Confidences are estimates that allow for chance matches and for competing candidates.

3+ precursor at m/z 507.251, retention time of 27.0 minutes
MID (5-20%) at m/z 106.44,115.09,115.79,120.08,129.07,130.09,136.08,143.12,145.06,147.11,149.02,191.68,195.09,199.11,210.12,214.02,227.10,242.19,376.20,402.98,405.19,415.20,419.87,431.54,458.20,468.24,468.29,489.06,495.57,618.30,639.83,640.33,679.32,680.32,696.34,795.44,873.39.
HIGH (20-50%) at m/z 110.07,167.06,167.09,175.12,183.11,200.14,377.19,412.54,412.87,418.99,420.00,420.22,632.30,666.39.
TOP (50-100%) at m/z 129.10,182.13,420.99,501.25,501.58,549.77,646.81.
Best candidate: QVGHYFRPDTGSR [99%]
Mods: none; Formula: C66H98N22O20; Explained intensity: 45%; Backbone bonds with an ion: 8 of 12; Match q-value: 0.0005; Neutral mass: 1518.731 Da
Assignments:
  110.07 imm H
  120.08 imm F
  136.08 imm Y
  175.12 y1+
  200.14 a2+
  210.12 b2-H2O+
  405.19 b4-NH3+
  412.54 y10+++
  412.87 y10+++ isotope
  420.22 y4+
  431.54 y11+++
  468.24 y8++
  501.25 parent-H2O+++
  501.58 parent-NH3+++
  549.77 y9++
  618.30 y10++
  632.30 y6+
  646.81 y11++
  696.34 y12++

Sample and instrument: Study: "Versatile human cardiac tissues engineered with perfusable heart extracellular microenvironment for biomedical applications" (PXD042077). organism=Sus scrofa domesticus. Enzymatic digestion was performed using trypsin. Instrument used: Q Exactive HF. Fragmentation used: HCD.